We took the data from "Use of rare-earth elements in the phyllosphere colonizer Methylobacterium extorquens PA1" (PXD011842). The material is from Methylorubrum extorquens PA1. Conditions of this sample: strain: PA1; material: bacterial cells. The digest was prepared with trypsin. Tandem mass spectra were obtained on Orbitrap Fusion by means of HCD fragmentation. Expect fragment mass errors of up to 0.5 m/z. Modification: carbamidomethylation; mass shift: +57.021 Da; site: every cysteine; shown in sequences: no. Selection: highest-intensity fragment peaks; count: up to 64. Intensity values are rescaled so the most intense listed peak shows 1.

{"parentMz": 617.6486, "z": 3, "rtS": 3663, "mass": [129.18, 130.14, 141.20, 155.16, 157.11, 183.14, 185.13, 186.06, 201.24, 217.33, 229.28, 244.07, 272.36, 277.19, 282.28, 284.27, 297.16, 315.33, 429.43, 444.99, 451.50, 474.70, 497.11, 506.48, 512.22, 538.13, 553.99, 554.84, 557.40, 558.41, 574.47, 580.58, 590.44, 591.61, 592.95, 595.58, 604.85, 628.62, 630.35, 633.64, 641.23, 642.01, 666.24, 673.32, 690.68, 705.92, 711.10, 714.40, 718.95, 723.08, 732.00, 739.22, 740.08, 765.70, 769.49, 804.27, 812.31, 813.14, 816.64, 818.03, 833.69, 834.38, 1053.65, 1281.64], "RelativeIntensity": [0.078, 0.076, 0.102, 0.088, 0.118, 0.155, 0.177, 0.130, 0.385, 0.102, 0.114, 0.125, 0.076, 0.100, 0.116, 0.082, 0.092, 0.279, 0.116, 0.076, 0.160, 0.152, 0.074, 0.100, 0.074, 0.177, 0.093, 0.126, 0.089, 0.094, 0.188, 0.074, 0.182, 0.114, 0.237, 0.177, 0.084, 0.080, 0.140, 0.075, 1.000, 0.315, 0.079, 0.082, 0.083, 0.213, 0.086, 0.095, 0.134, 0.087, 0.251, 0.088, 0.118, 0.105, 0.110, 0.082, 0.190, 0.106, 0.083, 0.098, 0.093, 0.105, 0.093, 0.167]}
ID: EVADGVPMSEIKGLSYR (prob. 90%)
Theoretical neutral mass: 1849.9244 Da
Explained intensity: 26%
Cleavages seen: 6 of 16
Source protein: Hopanoid biosynthesis associated radical SAM protein HpnJ (hpnJ, A0A1S1P5S0)
Position in protein: 135-151
Measured neutral mass: 1849.924 Da
Residues the ladder does not order: E1-V2, A3-D4, P7-K12, L14-R17
Explained peaks: {"y4+": 538.13, "y11++": 641.23, "y12++ +V": 690.68, "y13++ +G": 718.95, "y15++ +AD": 812.31, "b2+ +EV": 229.28, "b12++": 628.62, "y1-H2O+": 157.11, "a2+": 201.24, "a3+": 272.36}